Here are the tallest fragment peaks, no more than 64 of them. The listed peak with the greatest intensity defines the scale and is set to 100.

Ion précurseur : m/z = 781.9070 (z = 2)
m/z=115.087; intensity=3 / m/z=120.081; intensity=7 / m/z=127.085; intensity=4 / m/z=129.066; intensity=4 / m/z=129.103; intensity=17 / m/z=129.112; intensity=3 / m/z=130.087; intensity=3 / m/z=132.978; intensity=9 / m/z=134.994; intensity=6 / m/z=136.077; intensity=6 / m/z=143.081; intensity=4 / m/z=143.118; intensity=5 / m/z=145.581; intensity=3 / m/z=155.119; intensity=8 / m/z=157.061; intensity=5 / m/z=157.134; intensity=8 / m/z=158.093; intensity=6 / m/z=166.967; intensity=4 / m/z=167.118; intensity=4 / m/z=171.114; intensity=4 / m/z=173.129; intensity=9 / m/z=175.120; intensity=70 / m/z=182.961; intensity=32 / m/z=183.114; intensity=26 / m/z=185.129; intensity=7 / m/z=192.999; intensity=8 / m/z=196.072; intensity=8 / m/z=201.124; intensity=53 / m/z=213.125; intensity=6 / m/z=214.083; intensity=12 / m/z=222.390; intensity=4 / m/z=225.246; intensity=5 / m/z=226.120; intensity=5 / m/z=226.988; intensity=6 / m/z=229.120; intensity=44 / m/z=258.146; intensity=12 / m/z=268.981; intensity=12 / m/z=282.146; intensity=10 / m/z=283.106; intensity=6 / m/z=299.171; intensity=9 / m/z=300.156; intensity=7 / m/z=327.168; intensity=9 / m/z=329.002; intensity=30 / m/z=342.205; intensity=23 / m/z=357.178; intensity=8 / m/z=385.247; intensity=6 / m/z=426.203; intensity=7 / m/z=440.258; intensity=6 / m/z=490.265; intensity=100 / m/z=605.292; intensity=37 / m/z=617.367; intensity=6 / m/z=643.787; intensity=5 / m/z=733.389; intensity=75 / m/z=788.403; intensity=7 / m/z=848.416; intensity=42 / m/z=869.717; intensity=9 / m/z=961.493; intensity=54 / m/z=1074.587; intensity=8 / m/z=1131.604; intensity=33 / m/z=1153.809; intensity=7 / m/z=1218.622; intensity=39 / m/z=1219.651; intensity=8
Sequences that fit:
#1 GSSLSGILDKDLSDR	0.99
Modifications: none
Precursor error: +3.0 ppm
Share of listed intensity explained: 63%
Cleavages seen: 8 of 14
From protein: SH3 domain-containing kinase-binding protein 1 (SH3KBP1, Q96B97)
Taxon: Homo sapiens
Stretches of unproven order: G1-S5, L12-D14
Fragment ions: 143.118 = int GI-CO; 158.093 = y1-NH3; 171.114 = int GI; 173.129 = int SL-CO; 175.120 = y1; 183.114 = int SL-H2O; 201.124 = int SL; 214.083 = b3-H2O; 229.120 = int LD; 258.146 = int LSG; 327.168 = b4-H2O; 342.205 = int ILD; 490.265 = y4; 605.292 = y5; 733.389 = y6; 848.416 = y7; 961.493 = y8; 1074.587 = y9; 1131.604 = y10

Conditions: The sample analysed here came from Homo sapiens. Method used for fragmentation: HCD.